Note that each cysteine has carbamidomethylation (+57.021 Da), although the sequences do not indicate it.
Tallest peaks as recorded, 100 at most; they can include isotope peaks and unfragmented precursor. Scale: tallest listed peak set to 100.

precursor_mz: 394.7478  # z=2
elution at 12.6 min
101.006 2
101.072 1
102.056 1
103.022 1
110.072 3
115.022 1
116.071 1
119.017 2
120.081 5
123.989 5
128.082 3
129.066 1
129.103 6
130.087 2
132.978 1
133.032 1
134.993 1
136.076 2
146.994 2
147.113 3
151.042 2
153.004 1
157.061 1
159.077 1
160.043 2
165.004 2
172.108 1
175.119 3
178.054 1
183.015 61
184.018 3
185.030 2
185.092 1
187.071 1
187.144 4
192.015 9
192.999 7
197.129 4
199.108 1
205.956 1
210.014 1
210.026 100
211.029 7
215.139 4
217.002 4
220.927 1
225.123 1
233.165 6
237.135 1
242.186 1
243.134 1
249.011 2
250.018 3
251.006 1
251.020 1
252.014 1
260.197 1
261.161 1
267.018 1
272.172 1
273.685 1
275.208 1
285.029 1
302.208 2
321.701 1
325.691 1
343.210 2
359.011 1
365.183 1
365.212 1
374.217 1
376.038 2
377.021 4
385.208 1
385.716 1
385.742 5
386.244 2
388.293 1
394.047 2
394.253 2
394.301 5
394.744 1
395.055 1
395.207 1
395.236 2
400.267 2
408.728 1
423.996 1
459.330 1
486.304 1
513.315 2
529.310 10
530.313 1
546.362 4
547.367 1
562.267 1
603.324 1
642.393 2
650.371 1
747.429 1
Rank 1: ELSALKK
Reliability: probable
Modified residues: none; Elemental formula: C35H65N9O11; Calculated mass: 787.4804 Da; Share of listed intensity explained: 10%; Backbone bonds with an ion: 5 of 6; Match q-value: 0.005; Protein: Proliferation marker protein Ki-67 (MKI67, P46013); Protein's organism: Homo sapiens; Residues the ladder does not order: E1-L2
Peaks accounted for:
- 102.056: a1
- 129.103: y1-H2O
- 130.087: y1-NH3
- 147.113: y1
- 215.139: a2
- 225.123: b2-H2O
- 243.134: b2
- 273.685: y5²⁺
- 275.208: y2
- 385.742: prec-H2O²⁺
- 386.244: prec-H2O²⁺ M+1
- 388.293: y3
- 459.330: y4
- 546.362: y5
- 547.367: y5 M+1

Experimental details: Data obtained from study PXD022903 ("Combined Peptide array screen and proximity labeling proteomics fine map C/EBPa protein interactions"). Sample organism: Homo sapiens. Recorded for this sample: strain: NB4; material: cells; extract: neutravidin pulldown of biotinylated proteins; method: BioID, label-free DDA, Q Exactive HF-X. The proteins underwent trypsin digestion. Method used for fragmentation: HCD.